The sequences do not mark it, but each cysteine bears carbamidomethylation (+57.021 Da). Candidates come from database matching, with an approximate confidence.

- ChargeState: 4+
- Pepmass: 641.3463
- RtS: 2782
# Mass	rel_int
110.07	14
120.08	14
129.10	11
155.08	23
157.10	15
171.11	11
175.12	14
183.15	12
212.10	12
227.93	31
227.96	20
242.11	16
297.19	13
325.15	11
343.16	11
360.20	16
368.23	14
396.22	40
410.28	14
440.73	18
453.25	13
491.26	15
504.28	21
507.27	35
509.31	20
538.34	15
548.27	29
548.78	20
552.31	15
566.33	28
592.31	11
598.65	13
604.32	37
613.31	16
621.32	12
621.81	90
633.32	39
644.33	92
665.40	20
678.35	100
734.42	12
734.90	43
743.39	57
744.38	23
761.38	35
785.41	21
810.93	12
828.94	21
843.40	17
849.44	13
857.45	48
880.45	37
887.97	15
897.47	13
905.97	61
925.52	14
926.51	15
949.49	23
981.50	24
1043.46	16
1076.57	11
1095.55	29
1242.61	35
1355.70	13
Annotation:
y1 175.12
y3 360.20
y4 507.27
y5 644.33
y6 743.39
y7 880.45
y7++ 440.73
y8 981.50
y8++ 491.26
y9 1095.55
y9++ 548.27
y10 1242.61
y10++ 621.81
y11 1355.70
y11++ 678.35
y12++ 734.90
y13++ 785.41
y14++ 828.94
y15++ 857.45
y16++ 905.97
y16+++ 604.32
y17++ 949.49
y17+++ 633.32
b2 171.11
b6 509.31
b7 566.33
b8 665.40
y10-NH3++ 613.31
y16-NH3++ 897.47
b9-H2O 734.42
b13-H2O 1076.57
a7 538.34
int. GV-CO 129.10
int. GP 155.08
int. GV 157.10
int. GGP 212.10
int. SPG 242.11
int. PGST 343.16
immonium H 110.07
immonium F 120.08
Candidates, best first:
- IGGPLAGVSPGSTLLFNTHVHFQGR (confident, 99%)
Molecular formula: C116H180N34O32
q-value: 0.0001
Order taken from the database: I1-G2, G3-A6, Q23-G24

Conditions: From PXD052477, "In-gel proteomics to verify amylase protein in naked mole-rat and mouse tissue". Species listed for the study: Mus musculus and Heterocephalus glaber. The sample: extract: in-gel tryptic digest. Proteins were cut into peptides with trypsin. Acquired on Orbitrap Exploris 480 with HCD.